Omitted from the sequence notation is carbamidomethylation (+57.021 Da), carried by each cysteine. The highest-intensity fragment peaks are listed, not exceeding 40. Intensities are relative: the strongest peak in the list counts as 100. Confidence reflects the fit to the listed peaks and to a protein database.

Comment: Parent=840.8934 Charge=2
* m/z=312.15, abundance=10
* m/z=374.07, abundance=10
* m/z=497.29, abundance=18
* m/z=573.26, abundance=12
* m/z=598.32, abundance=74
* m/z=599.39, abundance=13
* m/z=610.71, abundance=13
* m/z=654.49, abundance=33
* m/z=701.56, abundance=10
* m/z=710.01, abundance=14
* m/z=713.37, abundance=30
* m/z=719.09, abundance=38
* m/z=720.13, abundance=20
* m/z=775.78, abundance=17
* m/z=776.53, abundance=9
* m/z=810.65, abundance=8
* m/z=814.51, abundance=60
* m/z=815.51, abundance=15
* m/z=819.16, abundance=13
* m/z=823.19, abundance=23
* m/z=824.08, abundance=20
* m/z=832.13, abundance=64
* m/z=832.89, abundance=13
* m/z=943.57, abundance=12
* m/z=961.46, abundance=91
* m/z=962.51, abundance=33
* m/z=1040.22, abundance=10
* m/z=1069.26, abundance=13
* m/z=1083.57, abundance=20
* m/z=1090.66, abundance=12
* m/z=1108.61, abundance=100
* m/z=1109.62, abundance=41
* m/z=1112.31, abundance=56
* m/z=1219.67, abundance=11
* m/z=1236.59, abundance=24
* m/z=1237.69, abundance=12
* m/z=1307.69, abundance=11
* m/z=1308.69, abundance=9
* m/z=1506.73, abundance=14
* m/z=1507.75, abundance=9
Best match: MLEAQFFTDTGQHR
Confidence in the match: 99%
Chemical formula: C73H109N21O23S
Calculated monoisotopic mass: 1679.7726 Da
Precursor error: -0.2 ppm
Share of listed intensity explained: 77%
Bond coverage: 11 of 13
Neutral mass: 1679.772 Da
Order not shown by the fragments: M1-L2, G11-Q12
Assigned peaks:
312.15 → y2 +HR
497.29 → y4 +GQ
598.32 → y5 +T
713.37 → y6 +D
814.51 → y7 +T
961.46 → y8 +F
1108.61 → y9 +F
1236.59 → y10 +Q
1307.69 → y11 +A
654.49 → y11^2
719.09 → y12^2 +E
374.07 → b3 +MLE
573.26 → b5 +AQ
1083.57 → b9
1506.73 → b13
943.57 → y8-18
1219.67 → y10-17
710.01 → y12-18^2
832.13 → precursor-18^2
599.39 → y5+i
815.51 → y7+i
962.51 → y8+i
1109.62 → y9+i
1237.69 → y10+i
1308.69 → y11+i
1507.75 → b13+i

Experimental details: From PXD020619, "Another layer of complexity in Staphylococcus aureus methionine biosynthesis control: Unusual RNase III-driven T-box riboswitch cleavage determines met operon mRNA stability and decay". Sample: Staphylococcus aureus subsp. aureus str. Newman. Experimental condition: strain: Newman; material: cells; medium: chemically defined medium without methionine; treatment: methionine addition after methionine deprivation; dose: 10 mM methionine; time: 240 min after methionine addition; method: Orbitrap Elite, label-free. Cleavage enzyme: trypsin. Tandem mass spectra were obtained by CID. The fragment scans are low resolution (about ±0.5 m/z).